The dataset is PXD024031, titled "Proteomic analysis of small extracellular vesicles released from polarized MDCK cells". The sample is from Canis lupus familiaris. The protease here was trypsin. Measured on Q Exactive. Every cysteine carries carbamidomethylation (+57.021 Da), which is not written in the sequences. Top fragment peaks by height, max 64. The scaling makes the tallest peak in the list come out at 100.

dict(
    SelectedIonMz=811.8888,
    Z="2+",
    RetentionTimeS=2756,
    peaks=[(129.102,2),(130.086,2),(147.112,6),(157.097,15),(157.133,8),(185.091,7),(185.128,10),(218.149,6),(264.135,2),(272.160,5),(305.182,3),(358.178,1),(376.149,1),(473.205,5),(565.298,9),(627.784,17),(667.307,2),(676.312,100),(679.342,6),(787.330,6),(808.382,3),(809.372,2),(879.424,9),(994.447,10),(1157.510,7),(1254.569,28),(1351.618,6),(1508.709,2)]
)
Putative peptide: ALSPPYDAENPYSAK, high
Calculated monoisotopic mass: 1621.7624 Da; Explained intensity: 96%; Bond coverage: 12 of 14; Protein: Netrin-4 (NTN4, A0A8C0NCN7); Position in protein: 229-243; Neutral mass: 1621.763 Da; Stretches of unproven order: A1-L2, P11-Y12
Fragment annotation:
- y1-H2O, 129.10
- y1-NH3, 130.09
- y1, 147.11
- internal SP-CO, 157.10
- a2, 157.13
- internal SP, 185.09
- b2, 185.13
- y2, 218.15
- b3, 272.16
- y3, 305.18
- internal PPY, 358.18
- internal PYD, 376.15
- internal PPYD, 473.21
- y5, 565.30
- y11 2+, 627.78
- y12-H2O 2+, 667.31
- y12 2+, 676.31
- y6, 679.34
- y7, 808.38
- y8, 879.42
- y9, 994.45
- y10, 1157.51
- y11, 1254.57
- y12, 1351.62